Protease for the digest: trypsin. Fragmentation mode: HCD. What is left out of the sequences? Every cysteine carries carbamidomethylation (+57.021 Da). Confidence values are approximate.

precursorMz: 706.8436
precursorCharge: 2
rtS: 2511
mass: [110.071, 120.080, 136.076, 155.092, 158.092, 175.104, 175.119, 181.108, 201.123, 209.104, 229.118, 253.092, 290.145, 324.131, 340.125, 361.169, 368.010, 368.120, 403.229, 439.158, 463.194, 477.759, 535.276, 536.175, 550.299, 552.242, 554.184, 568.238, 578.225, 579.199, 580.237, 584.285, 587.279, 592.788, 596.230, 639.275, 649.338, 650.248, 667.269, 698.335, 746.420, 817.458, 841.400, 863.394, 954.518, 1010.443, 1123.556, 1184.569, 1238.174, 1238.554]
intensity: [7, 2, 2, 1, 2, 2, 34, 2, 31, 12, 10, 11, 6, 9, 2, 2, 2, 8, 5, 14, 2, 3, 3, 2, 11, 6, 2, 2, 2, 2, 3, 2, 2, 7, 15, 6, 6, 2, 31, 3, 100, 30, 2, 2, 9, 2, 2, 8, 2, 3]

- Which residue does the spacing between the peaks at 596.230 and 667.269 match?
  Gap of 71.039 observed, consistent with residue mass 71.037 for alanine (A).

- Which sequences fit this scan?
  DIN(deam)DHAPVFLDR 99%

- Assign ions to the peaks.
  746.42 → y6
175.12 → y1
201.12 → a2
667.27 → b6
817.46 → y7
596.23 → b5
439.16 → int(N(deam)DHA)
209.10 → int(HA)
253.09 → int(DH)
550.30 → y4
229.12 → b2
324.13 → int(DHA)
954.52 → y8
368.12 → int(N(deam)DH)
1184.57 → y10
592.79 → y10²⁺
110.07 → immonium H
290.15 → y2
639.28 → a6
649.34 → y11²⁺
403.23 → y3
698.34 → parent-NH3²⁺
477.76 → y8²⁺
1238.55 → b11
535.28 → y9²⁺
578.23 → b5-H2O
863.39 → b8
1123.56 → b10
650.25 → b6-NH3
158.09 → y1-NH3
579.20 → b5-NH3
120.08 → immonium F
568.24 → a5
181.11 → int(HA-CO)

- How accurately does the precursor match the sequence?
  theoretical_mz=706.8439; error=-0.4 ppm.

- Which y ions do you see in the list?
  y1, y2, y3, y4, y6, y7, y8, y9, y10 and y11.